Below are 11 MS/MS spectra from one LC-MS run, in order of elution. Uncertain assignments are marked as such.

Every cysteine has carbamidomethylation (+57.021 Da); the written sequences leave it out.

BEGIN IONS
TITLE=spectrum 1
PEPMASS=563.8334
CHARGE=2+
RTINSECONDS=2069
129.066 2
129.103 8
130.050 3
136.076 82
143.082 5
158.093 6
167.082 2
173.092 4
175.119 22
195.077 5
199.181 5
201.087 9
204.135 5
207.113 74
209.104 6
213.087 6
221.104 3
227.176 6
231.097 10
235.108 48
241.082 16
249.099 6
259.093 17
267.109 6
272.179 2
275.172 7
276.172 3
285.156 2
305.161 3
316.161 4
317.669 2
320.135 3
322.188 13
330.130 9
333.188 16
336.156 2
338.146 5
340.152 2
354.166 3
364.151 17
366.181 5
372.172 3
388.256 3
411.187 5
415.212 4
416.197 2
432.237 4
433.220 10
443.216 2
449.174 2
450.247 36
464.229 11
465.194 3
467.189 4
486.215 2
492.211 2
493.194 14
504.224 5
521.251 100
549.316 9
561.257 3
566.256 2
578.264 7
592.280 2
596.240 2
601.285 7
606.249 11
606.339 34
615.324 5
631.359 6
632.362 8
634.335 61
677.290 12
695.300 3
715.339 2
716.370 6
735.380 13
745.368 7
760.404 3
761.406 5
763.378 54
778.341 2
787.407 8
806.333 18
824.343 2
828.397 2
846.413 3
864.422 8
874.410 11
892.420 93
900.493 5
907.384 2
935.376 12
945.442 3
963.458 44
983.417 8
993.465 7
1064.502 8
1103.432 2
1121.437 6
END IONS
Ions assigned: y1 175.12 | y8 787.41 | y1-NH3 158.09 | y7 716.37 | b2 227.18 | y9 900.49 | a2 199.18 | y6 615.32
Plausible peptides:
- LLIATGASPQR, 0.55
- none of these, 0.45
Likely interfering peptide: EEVEHAEEEGVQFR (3+, m/z 563.26): b2 259.09 | y2 322.19 | y3 450.25 | y4 549.32 | y5 606.34 | b6 695.30 | y6 735.38 | b7 824.34 | y7 864.42 | y8 993.47 | y9 1064.50

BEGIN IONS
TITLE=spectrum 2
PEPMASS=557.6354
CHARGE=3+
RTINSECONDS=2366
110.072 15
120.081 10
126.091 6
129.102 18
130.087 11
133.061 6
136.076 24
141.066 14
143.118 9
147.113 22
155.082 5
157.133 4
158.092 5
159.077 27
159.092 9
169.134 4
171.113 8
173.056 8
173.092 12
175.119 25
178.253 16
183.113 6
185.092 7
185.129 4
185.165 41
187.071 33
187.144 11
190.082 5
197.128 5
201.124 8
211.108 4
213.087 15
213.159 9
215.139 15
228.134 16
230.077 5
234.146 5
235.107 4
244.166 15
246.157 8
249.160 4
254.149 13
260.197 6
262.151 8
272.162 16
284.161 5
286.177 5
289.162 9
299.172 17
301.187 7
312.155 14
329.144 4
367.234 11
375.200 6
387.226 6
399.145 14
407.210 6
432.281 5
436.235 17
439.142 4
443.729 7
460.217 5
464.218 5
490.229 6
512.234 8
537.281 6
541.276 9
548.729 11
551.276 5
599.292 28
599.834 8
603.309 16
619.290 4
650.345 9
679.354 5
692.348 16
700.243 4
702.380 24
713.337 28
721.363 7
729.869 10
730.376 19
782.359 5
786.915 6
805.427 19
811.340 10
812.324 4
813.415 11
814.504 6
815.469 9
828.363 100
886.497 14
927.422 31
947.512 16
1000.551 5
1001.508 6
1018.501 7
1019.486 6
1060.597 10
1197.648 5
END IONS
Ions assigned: a2 185.17 | y1 147.11 | y1-H2O 129.10 | y10 947.51 | immonium H 110.07 | y1-NH3 130.09 | y11 1060.60 | y14 2+ 729.87 | b2 213.16 | y14-NH3 2+ 721.36 | y2 260.20 | y4 432.28 | y13 2+ 679.35 | y12 1197.65
Plausible peptides:
- VITCHLGNGSSITAIK, 0.90
Likely interfering peptide: INAIVLDNGGK (2+, m/z 557.32): b2 228.13 | b3 299.17 | y4 375.20 | y6 603.31 | y7 702.38 | y9 886.50

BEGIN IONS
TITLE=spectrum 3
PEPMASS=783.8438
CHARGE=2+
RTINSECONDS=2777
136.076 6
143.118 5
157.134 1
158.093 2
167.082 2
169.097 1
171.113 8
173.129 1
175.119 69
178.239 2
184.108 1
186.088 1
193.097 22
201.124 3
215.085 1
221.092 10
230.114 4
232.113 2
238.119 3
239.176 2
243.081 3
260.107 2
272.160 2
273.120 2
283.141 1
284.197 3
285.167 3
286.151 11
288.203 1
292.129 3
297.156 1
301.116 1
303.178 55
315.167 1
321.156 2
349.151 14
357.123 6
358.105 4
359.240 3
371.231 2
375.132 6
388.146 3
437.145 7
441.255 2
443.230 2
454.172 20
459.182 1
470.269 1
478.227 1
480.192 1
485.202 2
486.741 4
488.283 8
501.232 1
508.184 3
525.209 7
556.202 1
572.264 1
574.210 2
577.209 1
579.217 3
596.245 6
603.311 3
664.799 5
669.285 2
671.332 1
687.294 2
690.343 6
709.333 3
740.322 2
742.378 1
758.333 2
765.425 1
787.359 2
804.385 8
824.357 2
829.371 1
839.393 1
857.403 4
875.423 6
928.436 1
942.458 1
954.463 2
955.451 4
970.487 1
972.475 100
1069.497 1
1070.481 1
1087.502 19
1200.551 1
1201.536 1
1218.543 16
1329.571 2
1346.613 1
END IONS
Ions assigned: y9 972.48 | y1 175.12 | a2 193.10 | y10 1087.50 | y11 1218.54 | b3 349.15 | b2 221.09 | y4 488.28 | y7 804.39 | y8 875.42 | immonium Y 136.08 | y6 690.34 | int(QMD) 375.13 | y12-H2O 2+ 664.80 | y9 2+ 486.74 | y9-NH3 955.45 | y3 359.24 | int(ANSD) 388.15 | y5 603.31 | int(YQ) 292.13 | y9-H2O 954.46 | y12-NH3 1329.57 | int(ANS) 273.12 | int(QM-CO) 232.11 | y1-NH3 158.09 | y7-NH3 787.36 | int(QM) 260.11 | a3 321.16 | int(PANSD) 485.20 | y10-NH3 1070.48 | int(PAN) 283.14 | y9-NH3 2+ 478.23 | int(PA) 169.10 | y12 1346.61 | y10-H2O 1069.50 | b5-H2O 577.21 | y2 288.20 | b4 480.19 | y4-H2O 470.27 | int(AN) 186.09
Plausible peptides:
- GYQMDPANSDEALR, 0.99

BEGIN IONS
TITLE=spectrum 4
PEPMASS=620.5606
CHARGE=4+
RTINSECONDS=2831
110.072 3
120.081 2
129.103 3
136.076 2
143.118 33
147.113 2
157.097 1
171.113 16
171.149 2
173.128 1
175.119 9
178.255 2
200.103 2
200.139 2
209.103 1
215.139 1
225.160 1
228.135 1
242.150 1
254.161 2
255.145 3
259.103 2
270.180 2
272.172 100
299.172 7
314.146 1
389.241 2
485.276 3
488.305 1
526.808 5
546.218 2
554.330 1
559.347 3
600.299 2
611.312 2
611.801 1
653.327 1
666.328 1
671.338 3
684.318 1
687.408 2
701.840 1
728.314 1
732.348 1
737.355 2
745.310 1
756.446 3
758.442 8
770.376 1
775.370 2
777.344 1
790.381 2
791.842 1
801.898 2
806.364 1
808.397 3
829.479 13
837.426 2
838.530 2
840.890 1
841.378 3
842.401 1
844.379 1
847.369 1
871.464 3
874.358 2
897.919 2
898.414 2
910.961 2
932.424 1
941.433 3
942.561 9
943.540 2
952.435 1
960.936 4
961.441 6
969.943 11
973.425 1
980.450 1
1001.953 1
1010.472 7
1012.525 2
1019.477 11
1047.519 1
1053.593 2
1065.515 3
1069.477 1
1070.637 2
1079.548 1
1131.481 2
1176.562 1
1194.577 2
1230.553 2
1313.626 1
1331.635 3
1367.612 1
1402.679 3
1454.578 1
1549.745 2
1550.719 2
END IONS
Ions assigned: y2 272.17 | a2 143.12 | b2 171.11 | y1 175.12 | int(VG-CO) 129.10 | immonium H 110.07 | y7 756.45 | y8 871.46 | y2-NH3 255.15 | b12 1230.55 | y17 2+ 910.96 | y16 2+ 837.43 | y21 3+ 737.36 | b3 270.18 | y2-H2O 254.16 | y15 2+ 801.90 | int(GSN) 259.10 | immonium F 120.08 | y22 3+ 770.38 | int(GAL) 242.15 | y10 1079.55 | int(VG) 157.10 | int(AH) 209.10
Plausible peptides:
- AVVGSNMFAHESGIHADGALKDPR, 0.90
Likely interfering peptide: VAQLAAQAVLEK (2+, m/z 620.87): y1 147.11 | b3 299.17 | y3 389.24 | y4 488.31 | b6 554.33 | y5 559.35 | y6 687.41 | y7 758.44 | y8 829.48 | y9 942.56

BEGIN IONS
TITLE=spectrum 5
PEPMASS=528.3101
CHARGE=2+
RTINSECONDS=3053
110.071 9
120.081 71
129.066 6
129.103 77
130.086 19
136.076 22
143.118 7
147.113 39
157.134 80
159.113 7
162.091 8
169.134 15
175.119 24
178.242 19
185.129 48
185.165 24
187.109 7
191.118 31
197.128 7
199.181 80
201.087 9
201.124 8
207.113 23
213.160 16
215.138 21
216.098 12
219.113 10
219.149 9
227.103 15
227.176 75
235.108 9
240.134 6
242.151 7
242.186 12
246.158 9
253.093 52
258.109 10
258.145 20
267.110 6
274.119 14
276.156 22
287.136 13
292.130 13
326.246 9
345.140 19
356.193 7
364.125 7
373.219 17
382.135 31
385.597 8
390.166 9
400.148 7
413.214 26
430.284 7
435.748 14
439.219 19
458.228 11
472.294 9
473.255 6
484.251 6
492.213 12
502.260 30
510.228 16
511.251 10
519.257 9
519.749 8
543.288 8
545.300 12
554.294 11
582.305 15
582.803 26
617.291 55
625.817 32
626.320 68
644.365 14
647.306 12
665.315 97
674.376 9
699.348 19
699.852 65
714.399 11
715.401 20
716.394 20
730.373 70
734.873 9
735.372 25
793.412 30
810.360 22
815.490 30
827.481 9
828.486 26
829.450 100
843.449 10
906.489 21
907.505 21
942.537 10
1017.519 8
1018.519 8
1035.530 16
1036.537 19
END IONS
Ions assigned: y7 829.45 | a2 199.18 | b2 227.18 | y6 730.37 | y5 617.29 | y4 502.26 | y1 175.12 | y3 373.22 | y8 942.54 | b3 326.25 | y3-NH3 356.19 | y4-H2O 484.25
Plausible peptides:
- LLVLDEPTR, 0.98
Likely interfering peptide: LAFSGAELKPEYEK (3+, m/z 527.94): y1 147.11 | b2 185.13 | y2 276.16 | y3 439.22 | y5 665.32 | y6 793.41 | y7 906.49

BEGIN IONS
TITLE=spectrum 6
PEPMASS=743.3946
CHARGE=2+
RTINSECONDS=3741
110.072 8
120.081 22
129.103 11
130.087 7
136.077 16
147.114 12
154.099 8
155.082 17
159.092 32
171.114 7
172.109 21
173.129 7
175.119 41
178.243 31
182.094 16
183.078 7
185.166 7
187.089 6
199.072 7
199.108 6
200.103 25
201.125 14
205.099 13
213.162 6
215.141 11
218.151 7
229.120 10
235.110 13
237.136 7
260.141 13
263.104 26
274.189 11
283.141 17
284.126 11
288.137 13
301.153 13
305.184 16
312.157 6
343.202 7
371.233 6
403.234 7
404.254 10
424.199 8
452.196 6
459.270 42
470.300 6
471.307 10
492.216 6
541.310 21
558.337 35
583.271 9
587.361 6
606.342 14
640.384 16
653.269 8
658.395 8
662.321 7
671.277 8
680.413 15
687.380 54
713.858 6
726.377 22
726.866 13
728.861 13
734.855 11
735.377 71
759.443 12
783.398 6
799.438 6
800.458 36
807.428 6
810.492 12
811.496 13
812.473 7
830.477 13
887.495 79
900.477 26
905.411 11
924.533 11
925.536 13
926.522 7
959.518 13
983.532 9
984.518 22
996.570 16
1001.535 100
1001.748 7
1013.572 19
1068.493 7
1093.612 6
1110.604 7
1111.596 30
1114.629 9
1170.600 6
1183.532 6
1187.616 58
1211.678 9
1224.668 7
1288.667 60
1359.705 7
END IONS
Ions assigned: b2 263.10 | immonium F 120.08 | y5 541.31 | y6 640.38 | y3 305.18 | y2-NH3 201.13 | a2 235.11 | y1 147.11 | y8 810.49 | y1-H2O 129.10 | y9 924.53 | y4 404.25 | immonium H 110.07 | y2 218.15 | y11 1110.60 | y1-NH3 130.09
Plausible peptides:
- FDIDANGIVHVSAK, 0.90
Likely interfering peptide: QATWNSLEVGQVR (2+, m/z 744.39): y1 175.12 | b2 200.10 | y2 274.19 | b3 301.15 | y4 459.27 | y5 558.34 | y6 687.38 | y8 887.50 | y11 1288.67 | y12 1359.71

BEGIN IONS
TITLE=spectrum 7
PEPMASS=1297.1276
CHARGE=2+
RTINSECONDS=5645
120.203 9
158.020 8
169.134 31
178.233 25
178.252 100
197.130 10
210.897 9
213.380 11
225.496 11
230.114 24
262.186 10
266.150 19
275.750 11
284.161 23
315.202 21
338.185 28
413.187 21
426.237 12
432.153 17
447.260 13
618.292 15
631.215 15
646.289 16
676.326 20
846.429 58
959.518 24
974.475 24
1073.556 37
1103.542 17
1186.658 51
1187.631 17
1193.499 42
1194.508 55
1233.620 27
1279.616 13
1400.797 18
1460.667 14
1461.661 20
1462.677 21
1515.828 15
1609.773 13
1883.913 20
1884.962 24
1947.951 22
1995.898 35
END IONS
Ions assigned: y8 846.43 | y11 1186.66 | y10 1073.56 | y18 2+ 974.48 | y9 959.52 | int(PVS) 284.16 | y18 1947.95 | y3-H2O 315.20 | y6 676.33 | int(PVS-H2O) 266.15 | y13 1400.80 | b7 646.29 | y14 1515.83 | a7 618.29 | y4 447.26
Plausible peptides:
- SGAPVSM[Oxidation]PGM[Oxidation]MDTILNLGLNDNSVK, 0.45
- SGAPVSM[Oxidation]PGMM[Oxidation]DTILNLGLNDNSVK, 0.45
Positional isomers that this scan does not fully resolve.

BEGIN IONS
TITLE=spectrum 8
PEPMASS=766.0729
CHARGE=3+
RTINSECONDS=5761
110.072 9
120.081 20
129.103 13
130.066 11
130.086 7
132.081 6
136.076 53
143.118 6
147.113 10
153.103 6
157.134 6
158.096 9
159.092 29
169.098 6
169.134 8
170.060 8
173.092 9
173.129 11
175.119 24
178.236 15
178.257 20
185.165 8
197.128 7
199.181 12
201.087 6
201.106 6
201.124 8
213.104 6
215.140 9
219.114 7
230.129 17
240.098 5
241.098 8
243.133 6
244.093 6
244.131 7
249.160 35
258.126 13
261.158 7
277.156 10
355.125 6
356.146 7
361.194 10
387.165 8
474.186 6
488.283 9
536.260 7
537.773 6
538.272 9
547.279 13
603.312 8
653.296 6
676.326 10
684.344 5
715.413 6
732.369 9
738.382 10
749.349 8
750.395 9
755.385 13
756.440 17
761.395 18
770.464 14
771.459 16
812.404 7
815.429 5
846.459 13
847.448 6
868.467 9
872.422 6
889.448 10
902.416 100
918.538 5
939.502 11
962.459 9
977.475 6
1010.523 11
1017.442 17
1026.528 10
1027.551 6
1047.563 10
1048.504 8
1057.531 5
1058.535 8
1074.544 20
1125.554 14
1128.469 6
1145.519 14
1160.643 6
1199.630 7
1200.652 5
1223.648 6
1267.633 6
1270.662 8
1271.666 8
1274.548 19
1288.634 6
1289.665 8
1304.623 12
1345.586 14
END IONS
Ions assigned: immonium Y 136.08 | a2 249.16 | y10 1074.54 | y1-H2O 129.10 | y8 846.46 | y20 2+ 1010.52 | b10 1026.53 | b2 277.16 | y1 147.11 | y5 488.28 | immonium H 110.07 | y12 isotope 1271.67 | y12 1270.66 | b12-NH3 2+ 603.31 | y21-NH3 2+ 1058.54 | b8 812.40 | y1-NH3 130.09 | y3 261.16 | y3-NH3 244.13 | int(PMMN) 474.19 | y9 977.48 | y7 715.41 | y10 2+ 537.77 | y10-NH3 1057.53
Plausible peptides:
- YLGGVNAHTLPVPMMNILNGGK, 0.90

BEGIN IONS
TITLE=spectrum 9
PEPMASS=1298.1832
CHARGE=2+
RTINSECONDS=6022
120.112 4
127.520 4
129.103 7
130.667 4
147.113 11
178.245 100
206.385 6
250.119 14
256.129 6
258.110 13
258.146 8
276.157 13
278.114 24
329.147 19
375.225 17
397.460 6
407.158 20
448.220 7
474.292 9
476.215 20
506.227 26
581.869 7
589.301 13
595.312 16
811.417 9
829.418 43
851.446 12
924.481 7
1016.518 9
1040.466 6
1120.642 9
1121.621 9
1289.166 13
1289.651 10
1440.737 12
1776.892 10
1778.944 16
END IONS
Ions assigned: y7 829.42 | b5 476.22 | b4 329.15 | y17 1778.94 | y5 595.31 | b6 589.30 | b3 258.11 | precursor-H2O 2+ 1289.17 | y14 1440.74 | y1 147.11 | precursor-NH3 2+ 1289.65 | y7-H2O 811.42 | y1-H2O 129.10 | a5 448.22
Plausible peptides:
- DAAAFIVEPIQGEGGVIVPHDGYLK, 0.90

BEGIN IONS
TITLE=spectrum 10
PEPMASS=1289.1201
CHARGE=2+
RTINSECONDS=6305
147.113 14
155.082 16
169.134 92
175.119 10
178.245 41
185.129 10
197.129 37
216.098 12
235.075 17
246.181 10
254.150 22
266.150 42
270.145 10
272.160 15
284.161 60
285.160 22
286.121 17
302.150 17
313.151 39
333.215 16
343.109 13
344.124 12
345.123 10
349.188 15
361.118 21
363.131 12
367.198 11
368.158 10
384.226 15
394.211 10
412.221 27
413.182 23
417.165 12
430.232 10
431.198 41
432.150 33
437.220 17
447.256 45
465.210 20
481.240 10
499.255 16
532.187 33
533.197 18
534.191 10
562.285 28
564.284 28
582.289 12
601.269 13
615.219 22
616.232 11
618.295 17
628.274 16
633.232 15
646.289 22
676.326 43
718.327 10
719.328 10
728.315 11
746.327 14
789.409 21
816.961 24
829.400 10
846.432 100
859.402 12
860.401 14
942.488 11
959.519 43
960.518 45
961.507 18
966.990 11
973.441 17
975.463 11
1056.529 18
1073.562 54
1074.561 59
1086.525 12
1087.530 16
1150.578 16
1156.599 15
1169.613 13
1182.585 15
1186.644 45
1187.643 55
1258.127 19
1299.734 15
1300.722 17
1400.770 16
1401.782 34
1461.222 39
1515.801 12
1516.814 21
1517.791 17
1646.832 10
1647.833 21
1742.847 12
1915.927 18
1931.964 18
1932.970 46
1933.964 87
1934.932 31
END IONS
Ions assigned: y8 846.43 | int(PVS) 284.16 | y10 isotope 1074.56 | y11 isotope 1187.64 | y10 1073.56 | y4 447.26 | y9 isotope 960.52 | y11 1186.64 | y9 959.52 | y6 676.33 | int(PVS-H2O) 266.15 | int(PVSM[Oxidation]) 431.20 | b4 313.15 | int(PGMMD) 532.19 | y5 562.29 | b5 412.22 | b7 646.29 | y7 789.41 | y15 isotope 1647.83 | y14 isotope 1516.81 | y18 1931.96 | y10-NH3 1056.53 | int(PGM) 286.12 | a7 618.30 | b7-H2O 628.27 | y13 1400.77 | b6 499.26 | y3 333.22 | y12 1299.73 | a5 384.23 | y1 147.11 | y11-NH3 1169.61 | b7-CH4SO 582.29 | b3 216.10 | int(PGMM) 417.17 | y14 1515.80 | y9-NH3 942.49 | y15 1646.83 | b6-H2O 481.24 | y8-NH3 829.40 | b5-H2O 394.21 | y4-NH3 430.23 | y2 246.18
Plausible peptides:
- SGAPVSM[Oxidation]PGMMDTILNLGLNDNSVK, 0.99

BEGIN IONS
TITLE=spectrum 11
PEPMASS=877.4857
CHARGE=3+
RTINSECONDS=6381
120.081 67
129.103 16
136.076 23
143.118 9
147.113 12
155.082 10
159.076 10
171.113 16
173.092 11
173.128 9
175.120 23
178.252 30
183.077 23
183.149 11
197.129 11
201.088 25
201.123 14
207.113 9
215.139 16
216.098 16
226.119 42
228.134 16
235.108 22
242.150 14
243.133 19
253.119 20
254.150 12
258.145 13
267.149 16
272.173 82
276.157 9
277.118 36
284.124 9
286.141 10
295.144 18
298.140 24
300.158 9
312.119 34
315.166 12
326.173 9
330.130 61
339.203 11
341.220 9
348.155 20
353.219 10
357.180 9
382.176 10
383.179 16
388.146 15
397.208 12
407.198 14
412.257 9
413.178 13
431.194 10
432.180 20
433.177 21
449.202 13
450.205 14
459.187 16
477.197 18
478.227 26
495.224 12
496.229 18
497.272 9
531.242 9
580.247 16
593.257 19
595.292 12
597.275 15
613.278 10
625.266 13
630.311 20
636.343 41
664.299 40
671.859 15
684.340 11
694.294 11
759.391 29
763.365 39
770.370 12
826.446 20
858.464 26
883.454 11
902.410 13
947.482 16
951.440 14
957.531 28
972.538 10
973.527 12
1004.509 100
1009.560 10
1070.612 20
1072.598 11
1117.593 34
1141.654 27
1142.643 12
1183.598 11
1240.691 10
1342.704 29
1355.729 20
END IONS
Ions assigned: y2 272.17 | y1 175.12 | y8 826.45 | b2 171.11 | y11 1183.60 | a2 143.12 | b5 412.26 | b4 341.22
Plausible peptides:
- VALGAVLASNPEVLILDEPTAGLDPR, 0.50
- none of these, 0.50
Likely interfering peptide: DSISQVASISANDPQIGALVADAMEK (3+, m/z 877.44): y1 147.11 | y2 276.16 | y3 407.20 | b5 531.24 | b6 630.31 | y6 664.30 | y7 763.37 | y10 1004.51 | y11 1117.59 | y13 1342.70

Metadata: Biological source: Moorella thermoacetica ATCC 39073. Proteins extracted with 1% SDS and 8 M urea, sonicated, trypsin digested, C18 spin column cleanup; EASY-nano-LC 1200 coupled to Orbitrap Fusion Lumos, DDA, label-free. Conditions of this sample: strain: ATCC 39073. Proteolysis was carried out with trypsin. Fragment spectra were generated by HCD and measured on Orbitrap Fusion Lumos.